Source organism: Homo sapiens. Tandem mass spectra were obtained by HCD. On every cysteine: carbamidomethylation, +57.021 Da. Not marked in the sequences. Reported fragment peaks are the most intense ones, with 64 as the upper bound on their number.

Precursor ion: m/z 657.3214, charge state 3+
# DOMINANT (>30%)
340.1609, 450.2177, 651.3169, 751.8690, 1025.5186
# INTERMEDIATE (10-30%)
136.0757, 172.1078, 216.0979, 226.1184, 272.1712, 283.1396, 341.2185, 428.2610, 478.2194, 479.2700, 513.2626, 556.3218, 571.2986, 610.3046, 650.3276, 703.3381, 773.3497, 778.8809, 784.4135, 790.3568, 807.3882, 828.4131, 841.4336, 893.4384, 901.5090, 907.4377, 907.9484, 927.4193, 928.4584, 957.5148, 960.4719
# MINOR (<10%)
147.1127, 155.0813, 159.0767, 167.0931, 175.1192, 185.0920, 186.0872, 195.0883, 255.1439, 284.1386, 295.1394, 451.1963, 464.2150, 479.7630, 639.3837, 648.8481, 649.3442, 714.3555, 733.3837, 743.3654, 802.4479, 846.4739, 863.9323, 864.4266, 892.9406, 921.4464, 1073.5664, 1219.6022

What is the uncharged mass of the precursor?
Mass (neutral) 1968.942 Da, computed as (m/z − 1.00728) × 3.

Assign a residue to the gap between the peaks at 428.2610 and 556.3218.
Observed difference: 128.0608. Matching residue: glutamine (Q). Residue mass: 128.0586.

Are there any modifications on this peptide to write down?
No modifications to list.

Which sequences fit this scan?
QGGPQPWGHPSGPMQGVPR (almost certain, 99%)

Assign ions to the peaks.
y10: 1025.5186
y14++: 751.8690
precursor-H2O+++: 651.3169
b4: 340.1609
y10++: 513.2626
internal PQ: 226.1184
internal PWGH: 478.2194
y9: 928.4584
y8: 841.4336
y2: 272.1712
y4: 428.2610
internal GPQ: 283.1396
y13++: 703.3381
b8-H2O: 790.3568
y15-NH3++: 807.3882
y7: 784.4135
b9-H2O: 927.4193
y17++ M+1: 893.4384
y12++: 610.3046
y5: 556.3218
y18++: 921.4464
b9-H2O++: 464.2150
y12: 1219.6022
y16++: 864.4266
b2: 186.0872
internal GH: 195.0883
internal PW: 284.1386
internal PS: 185.0920
y17++: 892.9406
internal GH-CO: 167.0931
y1: 175.1192
internal GP: 155.0813
y2-NH3: 255.1439
b5-NH3: 451.1963

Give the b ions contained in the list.
b2 and b4.

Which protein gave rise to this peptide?
Serine/threonine-protein kinase TAO1 (TAOK1, Q7L7X3), residues 938 to 956.

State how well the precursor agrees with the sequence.
The calculated m/z equals 657.3198; accordingly, the error equals +2.4 ppm.